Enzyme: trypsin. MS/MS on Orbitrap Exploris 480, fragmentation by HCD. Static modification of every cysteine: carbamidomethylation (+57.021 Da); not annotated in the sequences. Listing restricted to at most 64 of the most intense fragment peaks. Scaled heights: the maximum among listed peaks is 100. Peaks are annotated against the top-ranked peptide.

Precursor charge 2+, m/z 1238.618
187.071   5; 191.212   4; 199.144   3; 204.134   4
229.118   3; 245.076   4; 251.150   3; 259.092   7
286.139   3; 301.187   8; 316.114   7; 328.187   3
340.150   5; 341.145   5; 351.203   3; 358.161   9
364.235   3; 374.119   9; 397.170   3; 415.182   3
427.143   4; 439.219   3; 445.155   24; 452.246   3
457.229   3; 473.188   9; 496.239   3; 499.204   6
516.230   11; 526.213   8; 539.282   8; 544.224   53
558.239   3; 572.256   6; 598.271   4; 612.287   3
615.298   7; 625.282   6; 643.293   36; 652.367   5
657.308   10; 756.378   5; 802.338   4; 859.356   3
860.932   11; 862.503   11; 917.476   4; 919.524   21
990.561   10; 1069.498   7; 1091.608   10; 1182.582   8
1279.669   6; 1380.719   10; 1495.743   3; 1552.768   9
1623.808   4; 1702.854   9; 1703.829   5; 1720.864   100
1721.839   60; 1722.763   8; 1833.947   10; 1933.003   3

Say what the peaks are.
187.07 [b2], 199.14 [internal-VV], 204.13 [y2], 229.12 [internal-EV], 245.08 [internal-DE], 259.09 [internal-EE], 316.11 [b3], 328.19 [internal-EVV], 340.15 [internal-EEV-H2O], 341.15 [internal-PAGD], 351.20 [y3], 358.16 [internal-EEV], 374.12 [internal-DEE], 427.14 [b4-H2O], 445.16 [b4], 452.25 [y4], 457.23 [internal-EEVV], 473.19 [internal-DEEV], 516.23 [a5], 526.21 [b5-H2O], 539.28 [y5], 544.22 [b5], 615.30 [a6], 625.28 [b6-H2O], 643.29 [b6], 652.37 [y6], 756.38 [b7], 860.93 [y18^2], 862.50 [y8], 917.48 [y19^2], 919.52 [y9], 990.56 [y10], 1091.61 [y11], 1279.67 [y13], 1380.72 [y14], 1495.74 [y15], 1552.77 [y16], 1623.81 [y17], 1702.85 [y18-H2O], 1703.83 [y18-NH3], 1720.86 [y18], 1833.95 [y19], 1933.00 [y20]

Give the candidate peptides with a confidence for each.
ADEEVVIPAGDTGMTAGPILSTFGK (very high)

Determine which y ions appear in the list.
y2, y3, y4, y5, y6, y8, y9, y10, y11, y13, y14, y15, y16, y17, y18, y19 and y20.

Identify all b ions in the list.
b2, b3, b4, b5, b6 and b7.

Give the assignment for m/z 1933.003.
Ion y20 is the peak at m/z 1933.003: the last 20 residues (VIPAGDTGMTAGPILSTFGK), charge 1+.